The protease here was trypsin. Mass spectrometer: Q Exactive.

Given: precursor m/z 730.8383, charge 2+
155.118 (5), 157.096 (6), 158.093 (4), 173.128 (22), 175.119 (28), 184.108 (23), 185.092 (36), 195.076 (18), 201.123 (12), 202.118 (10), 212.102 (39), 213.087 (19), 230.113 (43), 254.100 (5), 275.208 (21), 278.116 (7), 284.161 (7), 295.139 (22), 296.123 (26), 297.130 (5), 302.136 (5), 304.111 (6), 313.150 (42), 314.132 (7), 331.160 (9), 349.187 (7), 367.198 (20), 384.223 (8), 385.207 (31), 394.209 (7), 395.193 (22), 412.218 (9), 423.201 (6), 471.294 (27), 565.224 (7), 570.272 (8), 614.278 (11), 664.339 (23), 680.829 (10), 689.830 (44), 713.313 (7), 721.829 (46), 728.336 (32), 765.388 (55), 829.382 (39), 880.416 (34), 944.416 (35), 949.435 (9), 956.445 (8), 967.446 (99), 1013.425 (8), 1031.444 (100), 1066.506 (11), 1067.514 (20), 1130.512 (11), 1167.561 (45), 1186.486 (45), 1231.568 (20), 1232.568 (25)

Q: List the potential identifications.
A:
  QTTVSDTGTFTM(+15.99)R: near certain

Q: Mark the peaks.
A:
y1+: 175.119
y3+: 423.201
y4+: 570.272
y6+: 728.336
y7+: 829.382
y8+: 944.416
y9+: 1031.444
y10+: 1130.512
y11+: 1231.568
b2+: 230.113
b3+: 331.160
y1-NH3+: 158.093
y6-CH4SO+: 664.339
y7-CH4SO+: 765.388
y8-CH4SO+: 880.416
y9-CH4SO+: 967.446
y9-H2O+: 1013.425
y11-CH4SO+: 1167.561
b2-H2O+: 212.102
b2-NH3+: 213.087
b3-H2O+: 313.150
b3-NH3+: 314.132
b4-H2O+: 412.218
b6-H2O+: 614.278
a2+: 202.118
precursor-H2O++: 721.829
internal VSD: 302.136
internal SDT: 304.111
y11+ M+1: 1232.568

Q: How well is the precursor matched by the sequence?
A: Calc. m/z 730.8379, error +0.5 ppm.

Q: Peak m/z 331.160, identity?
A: The peak at m/z 331.160 comes from b3+, that is, the first 3 residues (QTT), charge 1+.

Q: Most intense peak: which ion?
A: That's y9+ at m/z 1031.444, in other words the last 9 residues (SDTGTFTMR), charge 1+.

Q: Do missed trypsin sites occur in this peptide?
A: No, none.